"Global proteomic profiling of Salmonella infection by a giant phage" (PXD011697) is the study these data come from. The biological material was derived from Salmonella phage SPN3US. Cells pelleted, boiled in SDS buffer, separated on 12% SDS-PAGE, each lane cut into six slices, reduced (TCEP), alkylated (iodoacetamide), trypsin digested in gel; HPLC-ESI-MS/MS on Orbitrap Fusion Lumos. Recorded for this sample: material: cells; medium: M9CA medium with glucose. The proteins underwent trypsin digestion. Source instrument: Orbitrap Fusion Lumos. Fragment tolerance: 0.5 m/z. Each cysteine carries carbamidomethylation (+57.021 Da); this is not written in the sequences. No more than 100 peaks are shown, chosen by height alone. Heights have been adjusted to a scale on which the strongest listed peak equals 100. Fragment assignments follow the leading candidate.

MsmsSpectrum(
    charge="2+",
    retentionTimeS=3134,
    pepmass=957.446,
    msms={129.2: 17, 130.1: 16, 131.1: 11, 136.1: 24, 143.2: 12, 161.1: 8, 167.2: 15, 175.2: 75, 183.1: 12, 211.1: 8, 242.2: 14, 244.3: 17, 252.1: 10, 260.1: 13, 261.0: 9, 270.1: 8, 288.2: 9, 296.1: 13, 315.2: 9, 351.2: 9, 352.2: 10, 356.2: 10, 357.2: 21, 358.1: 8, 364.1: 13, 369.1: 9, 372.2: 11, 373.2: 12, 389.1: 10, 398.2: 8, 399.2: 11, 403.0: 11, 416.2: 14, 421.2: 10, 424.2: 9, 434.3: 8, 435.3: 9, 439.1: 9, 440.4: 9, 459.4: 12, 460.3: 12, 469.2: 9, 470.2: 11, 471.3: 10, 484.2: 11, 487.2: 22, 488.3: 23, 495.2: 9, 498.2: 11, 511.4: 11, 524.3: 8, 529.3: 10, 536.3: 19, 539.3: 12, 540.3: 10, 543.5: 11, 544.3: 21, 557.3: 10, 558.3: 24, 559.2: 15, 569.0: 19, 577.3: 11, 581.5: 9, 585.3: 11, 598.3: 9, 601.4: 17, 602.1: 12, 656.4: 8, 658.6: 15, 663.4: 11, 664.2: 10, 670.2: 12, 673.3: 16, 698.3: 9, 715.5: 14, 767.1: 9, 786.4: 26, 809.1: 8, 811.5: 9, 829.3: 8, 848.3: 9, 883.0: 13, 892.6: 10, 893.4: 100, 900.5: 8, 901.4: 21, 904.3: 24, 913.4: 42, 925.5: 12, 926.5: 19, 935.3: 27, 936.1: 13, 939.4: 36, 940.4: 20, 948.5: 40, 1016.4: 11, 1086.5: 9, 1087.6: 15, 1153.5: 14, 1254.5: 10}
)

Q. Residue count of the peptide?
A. Number of residues: 16.

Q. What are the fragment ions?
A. 175.2: y1, 389.1: y3, 536.3: y4, 673.3: y5, 786.4: y6, 901.4: y7, 1016.4: y8, 1153.5: y9, 577.3: y9(2+), 1254.5: y10, 242.2: b2, 357.2: b3, 529.3: b5, 372.2: y3-NH3, 948.5: precursor-H2O(2+)

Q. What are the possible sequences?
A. IQDATMTHDDLHFVDR
Assignment confidence: firm, 99%

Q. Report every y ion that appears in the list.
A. y1, y3, y4, y5, y6, y7, y8, y9 and y10.

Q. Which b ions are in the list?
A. b2, b3 and b5.